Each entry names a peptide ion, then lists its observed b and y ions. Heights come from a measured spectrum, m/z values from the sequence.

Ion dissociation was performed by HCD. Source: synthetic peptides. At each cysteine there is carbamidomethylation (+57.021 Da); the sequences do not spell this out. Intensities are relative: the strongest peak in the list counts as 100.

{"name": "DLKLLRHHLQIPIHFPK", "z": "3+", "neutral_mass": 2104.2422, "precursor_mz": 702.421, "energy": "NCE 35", "mzs": [147.11, 229.12, 244.17, 370.24, 391.23, 470.30, 507.30, 528.29, 563.85, 627.88, 684.42, 732.94, 738.43, 789.49, 858.02, 875.03, 931.55], "intensities": [34, 8, 100, 5, 13, 5, 11, 3, 13, 26, 32, 11, 11, 16, 8, 5, 5], "ann": ["y1", "b2", "y2", "b6^2", "y3", "b4", "b8^2", "y4", "b9^2", "b10^2", "b11^2", "b12^2", "y6", "b13^2", "b14^2", "y14^2", "b15^2"]}

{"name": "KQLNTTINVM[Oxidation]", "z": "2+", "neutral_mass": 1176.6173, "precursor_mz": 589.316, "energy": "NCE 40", "mzs": [166.05, 257.16, 265.12, 370.24, 379.16, 484.29, 585.34, 686.38, 799.47, 913.51], "intensities": [100, 5, 30, 9, 3, 4, 4, 10, 6, 8], "ann": ["y1", "b2", "y2", "b3", "y3", "b4", "b5", "b6", "b7", "b8"]}

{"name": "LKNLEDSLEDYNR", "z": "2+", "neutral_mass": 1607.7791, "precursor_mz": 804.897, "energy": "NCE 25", "mzs": [175.12, 242.19, 289.16, 356.23, 452.23, 469.31, 567.25, 598.36, 684.31, 696.29, 713.38, 748.35, 800.41, 809.38, 896.41, 913.50, 1011.44, 1042.54, 1140.48, 1157.57, 1253.56, 1320.63, 1367.61, 1434.67], "intensities": [8, 72, 9, 31, 46, 24, 29, 33, 4, 30, 43, 56, 11, 21, 67, 15, 68, 14, 70, 25, 38, 4, 100, 4], "ann": ["y1", "b2", "y2", "b3", "y3", "b4", "y4", "b5", "y11^2", "y5", "b6", "y12^2", "b7", "y6", "y7", "b8", "y8", "b9", "y9", "b10", "y10", "b11", "y11", "b12"]}

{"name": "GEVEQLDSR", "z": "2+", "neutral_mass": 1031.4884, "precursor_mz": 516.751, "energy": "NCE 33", "mzs": [175.12, 187.07, 262.15, 286.14, 309.66, 374.19, 377.18, 415.18, 423.72, 490.26, 543.24, 618.32, 747.36, 846.43], "intensities": [6, 68, 62, 20, 3, 2, 29, 5, 5, 37, 1, 74, 100, 45], "ann": ["y1", "b2", "y2", "b3", "y5^2", "y6^2", "y3", "b4", "y7^2", "y4", "b5", "y5", "y6", "y7"]}

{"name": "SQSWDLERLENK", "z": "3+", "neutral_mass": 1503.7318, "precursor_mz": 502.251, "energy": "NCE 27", "mzs": [147.11, 216.10, 261.16, 303.13, 451.26, 508.77, 601.81, 645.33, 659.38, 788.43, 901.51, 1016.54], "intensities": [4, 19, 6, 2, 6, 7, 18, 100, 2, 2, 3, 5], "ann": ["y1", "b2", "y2", "b3", "y7^2", "y8^2", "y9^2", "y10^2", "y5", "y6", "y7", "y8"]}